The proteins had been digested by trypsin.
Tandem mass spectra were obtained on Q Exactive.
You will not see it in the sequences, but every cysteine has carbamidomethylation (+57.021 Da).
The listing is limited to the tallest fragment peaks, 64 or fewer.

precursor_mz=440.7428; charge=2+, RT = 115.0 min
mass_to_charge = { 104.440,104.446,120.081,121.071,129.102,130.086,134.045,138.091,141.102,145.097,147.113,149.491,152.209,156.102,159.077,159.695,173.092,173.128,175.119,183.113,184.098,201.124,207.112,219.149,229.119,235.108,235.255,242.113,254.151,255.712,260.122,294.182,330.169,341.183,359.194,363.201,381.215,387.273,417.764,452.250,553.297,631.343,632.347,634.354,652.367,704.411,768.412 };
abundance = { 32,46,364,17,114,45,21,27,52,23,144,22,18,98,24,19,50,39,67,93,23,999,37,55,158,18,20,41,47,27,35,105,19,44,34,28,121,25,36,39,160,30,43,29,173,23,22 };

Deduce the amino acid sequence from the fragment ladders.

The precursor ion at m/z 440.7428 carries charge 2+, so its neutral mass is 879.471 Da.

Reading from the C-terminal end, the y series starts at water plus a proton (19.018):
y1 147.113: +128.095 = K
y2 294.182: +147.069 = F
y3 381.215: +87.033 = S
y4 452.250: +71.035 = A
y5 553.297: +101.047 = T
y6 652.367: +99.070 = V
What is left from the last y ion to MH+: 228.11 = possibly D + L/I, or E + V, or M + P (order not shown)

Combined: <gap 228.11>VTASFK. These steps give only the mass of each gap.

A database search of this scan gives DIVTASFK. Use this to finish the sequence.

DI weighs 228.111, for the gap of 228.11.
Total: 879.470 Da calculated, 879.471 Da from the precursor.

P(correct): 99%
Ions assigned: 147.113 is y1, 294.182 is y2, 381.215 is y3, 452.250 is y4, 553.297 is y5, 652.367 is y6, 229.119 is b2, 129.102 is y1-H2O, 130.086 is y1-NH3, 363.201 is y3-H2O, 634.354 is y6-H2O, 201.124 is a2, 145.097 is int. TA-CO, 159.077 is int. AS, 173.092 is int. TA, 207.112 is int. SF-CO, 235.108 is int. SF, 242.113 is int. TAS-H2O, 260.122 is int. TAS, 359.194 is int. VTAS, 120.081 is imm. F